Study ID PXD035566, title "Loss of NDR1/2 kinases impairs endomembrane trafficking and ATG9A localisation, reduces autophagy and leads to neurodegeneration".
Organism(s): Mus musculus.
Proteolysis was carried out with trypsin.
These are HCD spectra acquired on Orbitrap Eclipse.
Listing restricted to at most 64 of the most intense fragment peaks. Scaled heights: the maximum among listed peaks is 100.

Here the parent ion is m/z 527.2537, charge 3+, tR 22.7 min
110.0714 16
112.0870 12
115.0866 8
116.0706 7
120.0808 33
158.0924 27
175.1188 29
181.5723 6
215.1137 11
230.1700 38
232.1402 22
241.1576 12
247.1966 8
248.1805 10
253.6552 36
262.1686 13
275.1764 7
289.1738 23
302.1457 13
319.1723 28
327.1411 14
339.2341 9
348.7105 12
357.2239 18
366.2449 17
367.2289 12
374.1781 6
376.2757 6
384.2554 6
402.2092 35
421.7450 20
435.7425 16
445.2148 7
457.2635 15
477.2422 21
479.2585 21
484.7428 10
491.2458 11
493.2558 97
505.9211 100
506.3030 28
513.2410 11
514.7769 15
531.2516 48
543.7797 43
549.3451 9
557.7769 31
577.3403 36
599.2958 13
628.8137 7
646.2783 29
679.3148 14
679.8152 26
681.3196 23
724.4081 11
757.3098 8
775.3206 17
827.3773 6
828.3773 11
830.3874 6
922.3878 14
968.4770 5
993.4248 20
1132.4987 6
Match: (tmt)-HRAFEDEM(ox)SGR, 0.99
PTMs: a TMT 6/10/11-plex tag on the N-terminus and oxidation on M8
Calculated mass: 1578.7412 Da
Mass error: -1.2 ppm
Intensity explained: 66%
Bond coverage: 8 of 10
Source protein: Spectrin beta chain, non-erythrocytic 1 (Sptbn1, Q62261)
Organism: Mus musculus
Peak annotations:
m/z 110.0714: Imm-H
m/z 112.0870: Imm-R-NH3
m/z 120.0808: Imm-F
m/z 158.0924: y1-NH3
m/z 175.1188: y1
m/z 215.1137: y2-NH3
m/z 230.1700: tag ion
m/z 232.1402: y2
m/z 253.6552: b2-NH3^2
m/z 262.1686: b2^2
m/z 289.1738: b3-NH3^2
m/z 302.1457: y3-NH3
m/z 319.1723: y3
m/z 339.2341: a1
m/z 367.2289: b1
m/z 402.2092: y4-CH4SO
m/z 435.7425: b5^2
m/z 484.7428: b6-NH3^2
m/z 493.2558: b6^2
m/z 505.9211: prec-CH4SO^3
m/z 506.3030: b2-NH3
m/z 531.2516: y5-CH4SO
m/z 557.7769: b7^2
m/z 577.3403: b3-NH3
m/z 646.2783: y6-CH4SO
m/z 724.4081: b4-NH3
m/z 775.3206: y7-CH4SO
m/z 922.3878: y8-CH4SO
m/z 968.4770: b6-NH3
m/z 993.4248: y9-CH4SO